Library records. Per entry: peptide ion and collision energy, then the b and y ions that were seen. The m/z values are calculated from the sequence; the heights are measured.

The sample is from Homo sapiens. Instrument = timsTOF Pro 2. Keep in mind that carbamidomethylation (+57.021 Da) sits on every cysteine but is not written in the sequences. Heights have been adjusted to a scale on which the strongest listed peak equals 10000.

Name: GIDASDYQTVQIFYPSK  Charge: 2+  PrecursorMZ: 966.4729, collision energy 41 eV
286.140;4285 b(3)+
331.198;10000 y(3)+
357.177;1654 b(4)+
444.209;2294 b(5)+
494.261;6880 y(4)+
559.236;3271 b(6)+
641.329;2932 y(5)+
722.299;902 b(7)+
754.413;2520 y(6)+
850.358;2106 b(8)+
882.472;1316 y(7)+
951.405;3232 b(9)+
981.540;1390 y(8)+
1050.474;1053 b(10)+
1082.588;1241 y(9)+
1178.532;902 b(11)+
1210.647;526 y(10)+
1291.616;376 b(12)+
1373.710;489 y(11)+

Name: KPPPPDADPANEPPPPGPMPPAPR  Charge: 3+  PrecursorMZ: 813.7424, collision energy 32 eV
272.172;5039 y(2)+
323.208;2284 b(3)+
508.771;4568 y(10)++
537.314;6694 y(5)+
557.297;10000 y(11)++
605.824;5195 y(12)++
615.293;6299 b(12)++
663.820;3857 b(13)++
712.346;8267 b(14)++
760.873;2047 b(15)++
818.404;787 b(8)+
919.482;1812 y(9)+
1016.535;2678 y(10)+
1113.587;866 y(11)+
1229.580;787 b(12)+

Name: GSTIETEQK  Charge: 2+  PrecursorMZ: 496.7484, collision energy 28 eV
275.171;2291 y(2)+
359.193;1083 b(4)+
404.214;3542 y(3)+
488.235;2125 b(5)+
505.262;3875 y(4)+
634.304;10000 y(5)+
747.388;5083 y(6)+
848.436;2208 y(7)+
935.468;500 y(8)+

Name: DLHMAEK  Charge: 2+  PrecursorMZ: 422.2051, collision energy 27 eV
276.155;4443 y(2)+
347.193;2556 y(3)+
366.177;10000 b(3)+
478.233;2333 y(4)+
497.218;3333 b(4)+
568.255;4443 b(5)+
615.292;7222 y(5)+
697.297;2333 b(6)+
728.376;1111 y(6)+